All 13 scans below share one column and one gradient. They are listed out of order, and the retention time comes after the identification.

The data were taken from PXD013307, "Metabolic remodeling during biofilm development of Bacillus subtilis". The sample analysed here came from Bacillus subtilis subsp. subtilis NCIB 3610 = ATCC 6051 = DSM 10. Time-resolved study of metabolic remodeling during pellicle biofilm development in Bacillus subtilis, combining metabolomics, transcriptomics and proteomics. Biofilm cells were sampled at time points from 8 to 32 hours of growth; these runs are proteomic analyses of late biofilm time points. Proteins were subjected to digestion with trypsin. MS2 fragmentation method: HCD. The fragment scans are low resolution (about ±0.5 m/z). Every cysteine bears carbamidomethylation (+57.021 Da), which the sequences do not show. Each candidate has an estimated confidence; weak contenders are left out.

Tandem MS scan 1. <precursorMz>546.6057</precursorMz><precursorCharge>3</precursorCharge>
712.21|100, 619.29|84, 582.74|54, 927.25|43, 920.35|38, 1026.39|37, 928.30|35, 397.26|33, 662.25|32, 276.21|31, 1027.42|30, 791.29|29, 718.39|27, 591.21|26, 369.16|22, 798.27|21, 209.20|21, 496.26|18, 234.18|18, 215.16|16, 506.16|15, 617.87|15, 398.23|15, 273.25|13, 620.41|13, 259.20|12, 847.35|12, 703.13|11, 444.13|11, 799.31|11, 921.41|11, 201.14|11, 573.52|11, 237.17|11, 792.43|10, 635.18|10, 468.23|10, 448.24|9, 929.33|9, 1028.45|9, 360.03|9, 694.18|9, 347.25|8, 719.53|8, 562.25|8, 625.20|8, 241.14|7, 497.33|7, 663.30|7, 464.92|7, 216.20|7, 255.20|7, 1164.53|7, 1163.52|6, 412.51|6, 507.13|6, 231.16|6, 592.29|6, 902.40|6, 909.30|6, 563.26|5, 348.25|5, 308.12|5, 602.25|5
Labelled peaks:
234.18	y2+ +SK
347.25	y3+ +I
448.24	y4+ +T
562.25	y5+ +N
619.29	y6+ +G
718.39	y7+ +V
360.03	y7++
847.35	y8+ +E
444.13	b4+
591.21	b5+ +F
791.29	b7+ +AE
920.35	b8+ +E
703.13	b13++
602.25	y6-NH3+
902.40	b8-H2O+
662.25	b6+ or y12++
592.29	b5+ 13C
620.41	y6+ 13C
719.53	y7+ 13C
792.43	b7+ 13C
921.41	b8+ 13C
Likeliest peptide: KGEEFAEEVGNTISK
Estimated confidence: secure
Other candidates: none
Eluted at 32.4 min

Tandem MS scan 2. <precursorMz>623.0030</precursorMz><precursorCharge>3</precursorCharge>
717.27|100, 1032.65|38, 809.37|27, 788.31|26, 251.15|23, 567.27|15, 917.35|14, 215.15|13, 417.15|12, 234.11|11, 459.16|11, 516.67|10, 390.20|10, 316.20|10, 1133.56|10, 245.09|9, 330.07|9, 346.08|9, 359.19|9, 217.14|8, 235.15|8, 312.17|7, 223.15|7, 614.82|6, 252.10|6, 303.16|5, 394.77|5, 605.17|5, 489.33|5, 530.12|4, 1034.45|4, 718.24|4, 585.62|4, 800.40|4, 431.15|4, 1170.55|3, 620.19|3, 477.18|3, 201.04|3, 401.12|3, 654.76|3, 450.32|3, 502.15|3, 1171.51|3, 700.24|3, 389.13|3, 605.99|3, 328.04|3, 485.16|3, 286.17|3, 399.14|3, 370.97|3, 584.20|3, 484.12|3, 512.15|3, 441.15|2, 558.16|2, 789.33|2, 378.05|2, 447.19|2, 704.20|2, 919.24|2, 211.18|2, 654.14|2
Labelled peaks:
303.16	y2+ +QR
1170.55	y10+
809.37	y14++
251.15	b2+ +LH
286.17	y2-NH3+
330.07	b3-H2O+
223.15	a2+
1171.51	y10+ 13C
Likeliest peptide: LHPLVHHNTSVLSEQR
Estimated confidence: secure
Other candidates: none
Eluted at 22.4 min

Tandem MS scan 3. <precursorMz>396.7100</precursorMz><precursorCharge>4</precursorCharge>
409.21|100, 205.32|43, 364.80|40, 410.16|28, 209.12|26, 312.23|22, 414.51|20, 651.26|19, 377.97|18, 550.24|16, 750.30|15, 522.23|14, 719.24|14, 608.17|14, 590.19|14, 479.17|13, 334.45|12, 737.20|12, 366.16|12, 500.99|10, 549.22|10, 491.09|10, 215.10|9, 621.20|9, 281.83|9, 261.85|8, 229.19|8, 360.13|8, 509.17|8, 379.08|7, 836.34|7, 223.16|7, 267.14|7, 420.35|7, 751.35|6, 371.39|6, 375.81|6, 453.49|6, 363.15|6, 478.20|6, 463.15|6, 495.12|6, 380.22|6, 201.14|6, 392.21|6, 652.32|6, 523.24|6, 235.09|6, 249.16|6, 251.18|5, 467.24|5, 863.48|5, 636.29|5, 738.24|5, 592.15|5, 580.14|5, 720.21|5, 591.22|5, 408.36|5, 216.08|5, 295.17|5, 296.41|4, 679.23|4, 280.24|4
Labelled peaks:
312.23	y2+ +HR
409.21	y3+ +P
205.32	y3++
522.23	y4+ +L
261.85	y4++
651.26	y5+ +E
750.30	y6+ +V
375.81	y6++
863.48	y7+ +I
500.99	y8++ +H
334.45	y8+++
467.24	b8++
209.12	b2-H2O+
410.16	y3+ 13C
523.24	y4+ 13C
652.32	y5+ 13C
751.35	y6+ 13C
Likeliest peptide: EPVEEHIVELPHR
Estimated confidence: secure
Other candidates: none
Eluted at 31.4 min

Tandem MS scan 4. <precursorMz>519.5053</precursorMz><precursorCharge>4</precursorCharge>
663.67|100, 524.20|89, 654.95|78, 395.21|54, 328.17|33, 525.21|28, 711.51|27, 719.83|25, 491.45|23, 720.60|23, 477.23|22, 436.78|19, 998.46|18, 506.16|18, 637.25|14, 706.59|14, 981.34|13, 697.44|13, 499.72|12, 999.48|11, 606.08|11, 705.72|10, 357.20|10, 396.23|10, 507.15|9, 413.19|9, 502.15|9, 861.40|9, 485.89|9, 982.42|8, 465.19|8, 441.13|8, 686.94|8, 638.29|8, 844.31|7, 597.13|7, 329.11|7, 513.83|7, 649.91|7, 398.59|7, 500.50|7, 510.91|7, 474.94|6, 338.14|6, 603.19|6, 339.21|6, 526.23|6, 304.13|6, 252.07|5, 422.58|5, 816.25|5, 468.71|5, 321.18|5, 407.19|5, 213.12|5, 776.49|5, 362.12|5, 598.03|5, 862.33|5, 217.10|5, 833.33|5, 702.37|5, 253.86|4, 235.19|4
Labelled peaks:
338.14	y2+ +YR
395.21	y3+ +G
524.20	y4+ +E
637.25	y5+ +I
861.40	b7+
998.46	b8+ +H
499.72	b8++
606.08	b10++ +PD
663.67	b11++ +D
719.83	b12++ +L
776.49	b13++ +I
506.16	y4-H2O+
844.31	b7-NH3+
477.23	a4+
396.23	y3+ 13C
525.21	y4+ 13C
638.29	y5+ 13C
862.33	b7+ 13C
999.48	b8+ 13C
Likeliest peptide: QGYRENLHPDDLIEGYR
Estimated confidence: secure
Other candidates: none
Eluted at 34.6 min

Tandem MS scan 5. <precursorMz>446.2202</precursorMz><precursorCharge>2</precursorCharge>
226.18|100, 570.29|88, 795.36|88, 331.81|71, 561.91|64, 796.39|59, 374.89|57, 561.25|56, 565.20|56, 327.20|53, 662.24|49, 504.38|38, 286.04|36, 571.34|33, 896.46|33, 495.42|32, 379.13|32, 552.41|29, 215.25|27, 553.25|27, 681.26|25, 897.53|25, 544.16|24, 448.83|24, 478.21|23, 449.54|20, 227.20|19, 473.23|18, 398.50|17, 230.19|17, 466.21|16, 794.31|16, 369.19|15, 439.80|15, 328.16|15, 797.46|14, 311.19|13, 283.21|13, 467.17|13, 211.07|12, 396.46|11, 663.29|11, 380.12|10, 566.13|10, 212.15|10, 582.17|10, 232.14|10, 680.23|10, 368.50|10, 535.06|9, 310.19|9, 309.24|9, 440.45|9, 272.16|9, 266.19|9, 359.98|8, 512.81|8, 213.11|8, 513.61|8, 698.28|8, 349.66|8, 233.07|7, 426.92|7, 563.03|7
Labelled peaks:
232.14	y2+ +GR
379.13	y3+ +F
478.21	y4+ +V
565.20	y5+ +S
283.21	y5++
662.24	y6+ +P
331.81	y6++
327.20	b4+
380.12	y3+ 13C
566.13	y5+ 13C
663.29	y6+ 13C
Likeliest peptide: GGDPSVFGR
Estimated confidence: secure
Other candidates: none
Eluted at 26.1 min

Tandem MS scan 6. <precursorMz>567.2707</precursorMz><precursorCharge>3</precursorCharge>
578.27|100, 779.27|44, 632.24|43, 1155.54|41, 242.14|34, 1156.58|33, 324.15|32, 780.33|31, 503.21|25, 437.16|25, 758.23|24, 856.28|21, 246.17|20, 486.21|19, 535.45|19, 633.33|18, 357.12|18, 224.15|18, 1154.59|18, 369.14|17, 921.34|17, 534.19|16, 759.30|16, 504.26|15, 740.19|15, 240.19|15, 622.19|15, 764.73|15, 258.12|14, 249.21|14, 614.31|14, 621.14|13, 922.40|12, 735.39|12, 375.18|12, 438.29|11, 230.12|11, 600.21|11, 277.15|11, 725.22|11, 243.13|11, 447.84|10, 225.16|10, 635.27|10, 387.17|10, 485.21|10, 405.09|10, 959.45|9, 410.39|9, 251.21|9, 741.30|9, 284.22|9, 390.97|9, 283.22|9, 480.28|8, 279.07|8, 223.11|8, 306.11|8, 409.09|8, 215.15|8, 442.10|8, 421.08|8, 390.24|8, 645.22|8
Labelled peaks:
246.17	y2+ +VK
375.18	y3+ +E
503.21	y4+ +Q
632.24	y5+ +E
779.27	y6+ +F
390.24	y6++
324.15	b3+ +GEH
437.16	b4+ +I
600.21	b5+ +Y
758.23	b7+ +TG
921.34	b8+ +Y
357.12	y3-H2O+
485.21	y4-H2O+
486.21	y4-NH3+
633.33	y5+ 13C
922.40	b8+ 13C
Likeliest peptide: GEHIYTGYFEQEVK
Estimated confidence: secure
Other candidates: none
Eluted at 35.1 min

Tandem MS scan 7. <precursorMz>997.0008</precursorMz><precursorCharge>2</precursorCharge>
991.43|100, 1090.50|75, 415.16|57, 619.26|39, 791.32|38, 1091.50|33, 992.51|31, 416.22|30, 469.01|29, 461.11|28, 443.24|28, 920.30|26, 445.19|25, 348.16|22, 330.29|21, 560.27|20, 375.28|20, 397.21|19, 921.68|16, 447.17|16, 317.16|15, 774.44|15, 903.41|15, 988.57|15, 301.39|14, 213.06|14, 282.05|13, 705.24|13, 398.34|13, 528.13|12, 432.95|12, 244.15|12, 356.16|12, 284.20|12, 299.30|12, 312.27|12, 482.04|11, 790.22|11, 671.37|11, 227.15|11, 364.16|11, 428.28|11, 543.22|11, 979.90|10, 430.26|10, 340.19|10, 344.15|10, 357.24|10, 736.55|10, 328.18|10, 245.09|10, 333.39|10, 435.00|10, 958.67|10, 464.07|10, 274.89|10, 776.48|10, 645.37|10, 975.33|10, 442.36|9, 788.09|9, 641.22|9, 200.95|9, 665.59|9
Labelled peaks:
375.28	y3+ +SIR
619.26	y5+ +ML
791.32	y7+ +GD
920.30	y8+ +E
991.43	y9+ +A
1090.50	y10+ +V
328.18	b3+ +VVE
443.24	b4+ +D
790.22	b7+ +PSY
903.41	b8+ +I
415.16	a4+
992.51	y9+ 13C
1091.50	y10+ 13C
Likeliest peptide: VVEDPSYIVAEGDMLSIR
Estimated confidence: secure
Other candidates: none
Eluted at 52.5 min

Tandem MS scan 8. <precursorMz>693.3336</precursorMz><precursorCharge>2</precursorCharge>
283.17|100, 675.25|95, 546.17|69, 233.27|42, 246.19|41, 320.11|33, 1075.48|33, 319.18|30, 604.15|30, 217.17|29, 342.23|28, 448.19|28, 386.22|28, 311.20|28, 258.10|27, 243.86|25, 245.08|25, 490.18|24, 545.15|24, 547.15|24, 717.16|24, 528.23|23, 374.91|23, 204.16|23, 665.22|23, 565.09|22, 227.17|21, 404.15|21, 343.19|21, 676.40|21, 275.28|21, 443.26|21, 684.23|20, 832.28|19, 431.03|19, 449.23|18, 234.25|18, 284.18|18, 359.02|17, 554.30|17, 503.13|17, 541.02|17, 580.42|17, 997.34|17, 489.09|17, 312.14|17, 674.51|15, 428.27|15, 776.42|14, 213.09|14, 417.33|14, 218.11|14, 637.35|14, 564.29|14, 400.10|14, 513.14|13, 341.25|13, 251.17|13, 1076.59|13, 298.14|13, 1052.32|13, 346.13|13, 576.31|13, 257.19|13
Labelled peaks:
275.28	y2+ +QK
404.15	y3+ +E
503.13	y4+ +V
604.15	y5+ +T
717.16	y6+ +I
832.28	y7+ +D
1075.48	y9+ +NE
311.20	b2+ +YF
554.30	b4+ +NE
258.10	y2-NH3+
283.17	a2+
684.23	prec-H2O++
1076.59	y9+ 13C
Likeliest peptide: YFNEDITVEQK
Estimated confidence: secure
Other candidates: none
Eluted at 33.1 min

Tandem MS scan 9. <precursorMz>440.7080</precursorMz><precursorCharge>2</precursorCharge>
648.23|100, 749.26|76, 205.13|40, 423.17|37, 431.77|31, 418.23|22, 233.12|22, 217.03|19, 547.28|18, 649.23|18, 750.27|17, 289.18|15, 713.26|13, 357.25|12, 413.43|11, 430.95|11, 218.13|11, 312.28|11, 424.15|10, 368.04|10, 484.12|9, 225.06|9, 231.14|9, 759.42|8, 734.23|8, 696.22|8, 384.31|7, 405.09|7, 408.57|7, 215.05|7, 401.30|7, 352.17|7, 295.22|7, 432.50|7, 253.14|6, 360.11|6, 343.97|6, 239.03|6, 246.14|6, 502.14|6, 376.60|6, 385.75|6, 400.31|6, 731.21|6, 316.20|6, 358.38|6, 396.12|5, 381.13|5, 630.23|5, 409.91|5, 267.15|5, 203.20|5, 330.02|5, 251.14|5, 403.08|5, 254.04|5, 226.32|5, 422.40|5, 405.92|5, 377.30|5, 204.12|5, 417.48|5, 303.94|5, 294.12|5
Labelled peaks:
218.13	y2+ +AK
289.18	y3+ +A
418.23	y4+ +E
547.28	y5+ +E
648.23	y6+ +T
749.26	y7+ +T
233.12	b2+ +MT
734.23	b7+
215.05	b2-H2O+
205.13	a2+
431.77	prec-H2O++
649.23	y6+ 13C
750.27	y7+ 13C
Likeliest peptide: MTTEEAAK
Estimated confidence: secure
Other candidates: none
Eluted at 15.2 min

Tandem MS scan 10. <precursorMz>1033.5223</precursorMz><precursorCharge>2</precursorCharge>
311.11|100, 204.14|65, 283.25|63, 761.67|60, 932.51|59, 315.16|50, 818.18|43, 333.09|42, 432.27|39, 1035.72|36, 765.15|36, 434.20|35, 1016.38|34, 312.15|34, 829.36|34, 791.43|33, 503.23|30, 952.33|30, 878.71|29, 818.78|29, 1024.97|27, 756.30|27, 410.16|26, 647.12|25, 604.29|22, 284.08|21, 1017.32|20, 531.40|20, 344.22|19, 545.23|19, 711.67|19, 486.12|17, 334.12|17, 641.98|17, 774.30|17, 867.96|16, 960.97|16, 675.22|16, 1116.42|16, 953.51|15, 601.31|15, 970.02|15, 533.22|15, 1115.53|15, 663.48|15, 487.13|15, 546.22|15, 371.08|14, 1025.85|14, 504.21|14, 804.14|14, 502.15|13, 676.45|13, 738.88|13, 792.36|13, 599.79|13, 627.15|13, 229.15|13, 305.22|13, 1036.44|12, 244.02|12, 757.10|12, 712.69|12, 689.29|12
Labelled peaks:
204.14	y2+ +GK
333.09	y3+ +E
432.27	y4+ +V
545.23	y5+ +I
1115.53	y10+
765.15	y13++ +HFE
829.36	y14++ +Q
878.71	y15++ +V
311.11	b2+ +YF
410.16	b3+ +V
675.22	b5+ +QH
315.16	y3-H2O+
283.25	a2+
Likeliest peptide: YFVQHFEGEREVIVEGK
Estimated confidence: secure
Other candidates: none
Eluted at 34.4 min

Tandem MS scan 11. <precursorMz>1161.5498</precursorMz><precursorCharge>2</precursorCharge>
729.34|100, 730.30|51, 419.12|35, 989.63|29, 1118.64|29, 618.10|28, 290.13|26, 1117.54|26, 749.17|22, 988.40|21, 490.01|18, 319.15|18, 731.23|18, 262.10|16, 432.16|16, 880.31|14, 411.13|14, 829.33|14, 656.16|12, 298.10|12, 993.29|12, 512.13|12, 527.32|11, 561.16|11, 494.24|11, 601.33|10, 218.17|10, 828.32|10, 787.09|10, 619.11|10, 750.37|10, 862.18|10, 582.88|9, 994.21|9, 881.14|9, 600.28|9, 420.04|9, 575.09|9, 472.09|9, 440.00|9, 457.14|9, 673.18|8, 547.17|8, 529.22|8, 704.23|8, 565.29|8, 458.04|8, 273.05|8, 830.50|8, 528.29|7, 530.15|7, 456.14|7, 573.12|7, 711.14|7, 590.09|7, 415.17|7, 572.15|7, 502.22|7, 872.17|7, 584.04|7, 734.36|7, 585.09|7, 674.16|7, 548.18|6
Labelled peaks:
218.17	y2+ +AK
319.15	y3+ +T
432.16	y4+ +L
561.16	y5+ +E
729.34	y7+ +PA
828.32	y8+ +V
988.40	y9+ +C
1117.54	y10+ +E
290.13	b2+ +CE
419.12	b3+ +E
490.01	b4+ +A
547.17	b5+ +G
618.10	b6+ +A
749.17	b7+ +M
880.31	b8+ +M
993.29	b9+ +L
415.17	y4-NH3+
472.09	b4-H2O+
862.18	b8-H2O+
262.10	a2+
590.09	a6+
420.04	b3+ 13C
619.11	b6+ 13C
730.30	y7+ 13C
750.37	b7+ 13C
881.14	b8+ 13C
994.21	b9+ 13C
Likeliest peptide: CEEAGAMMLVLECVPAELTAK
Estimated confidence: secure
Other candidates: none
Eluted at 64.5 min

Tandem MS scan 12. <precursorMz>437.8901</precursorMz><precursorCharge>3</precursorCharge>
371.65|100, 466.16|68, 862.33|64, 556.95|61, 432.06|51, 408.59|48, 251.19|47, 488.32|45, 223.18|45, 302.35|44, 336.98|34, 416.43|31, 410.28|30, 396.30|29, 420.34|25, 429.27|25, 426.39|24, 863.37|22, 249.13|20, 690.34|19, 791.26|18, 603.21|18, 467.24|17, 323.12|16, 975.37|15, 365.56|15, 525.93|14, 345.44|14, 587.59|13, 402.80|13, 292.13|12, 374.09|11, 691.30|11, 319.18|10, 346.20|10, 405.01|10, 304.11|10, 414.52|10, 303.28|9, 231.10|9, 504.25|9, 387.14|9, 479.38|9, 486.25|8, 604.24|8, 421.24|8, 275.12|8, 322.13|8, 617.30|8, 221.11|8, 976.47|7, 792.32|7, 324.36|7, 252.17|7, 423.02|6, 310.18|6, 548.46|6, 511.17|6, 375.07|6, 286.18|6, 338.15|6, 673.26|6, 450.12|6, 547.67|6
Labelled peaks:
466.16	y3+ +YQR
603.21	y4+ +H
690.34	y5+ +S
791.26	y6+ +T
396.30	y6++
862.33	y7+ +A
975.37	y8+ +L
488.32	y8++
556.95	y9++ +H
371.65	y9+++
450.12	b4+
673.26	y5-NH3+
387.14	y6-H2O++
547.67	y9-H2O++
467.24	y3+ 13C
604.24	y4+ 13C
792.32	y6+ 13C
863.37	y7+ 13C
976.47	y8+ 13C
Likeliest peptide: AQHLATSHYQR
Estimated confidence: secure
Other candidates: none
Eluted at 15.7 min

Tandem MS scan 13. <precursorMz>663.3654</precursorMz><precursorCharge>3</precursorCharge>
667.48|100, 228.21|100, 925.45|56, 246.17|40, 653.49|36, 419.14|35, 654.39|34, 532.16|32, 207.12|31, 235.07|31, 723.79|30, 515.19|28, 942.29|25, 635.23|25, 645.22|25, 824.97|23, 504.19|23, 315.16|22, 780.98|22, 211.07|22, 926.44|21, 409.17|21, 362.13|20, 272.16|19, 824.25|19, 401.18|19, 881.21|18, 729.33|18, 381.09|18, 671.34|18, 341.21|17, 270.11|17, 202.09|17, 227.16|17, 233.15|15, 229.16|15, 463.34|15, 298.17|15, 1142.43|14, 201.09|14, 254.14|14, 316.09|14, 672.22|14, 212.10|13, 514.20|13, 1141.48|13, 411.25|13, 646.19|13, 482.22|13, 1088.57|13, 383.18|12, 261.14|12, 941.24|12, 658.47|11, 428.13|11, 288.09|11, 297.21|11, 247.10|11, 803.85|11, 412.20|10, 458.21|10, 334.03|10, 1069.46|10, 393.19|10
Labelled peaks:
246.17	y2+ +VK
458.21	y4+ +PD
515.19	y5+ +G
729.33	y7+ +TI
925.45	y9+ +PV
463.34	y9++
667.48	y13++
723.79	y14++ +L
780.98	y15++ +N
881.21	y17++ +LS
341.21	b3+ +LNL
428.13	b4+ +S
211.07	b2-NH3+
228.21	b2+ or y2-H2O+
532.16	b10++ or y10++
Likeliest peptide: LNLSNLPSSHPVTIGPDVK
Estimated confidence: secure
Other candidates: none
Eluted at 41.8 min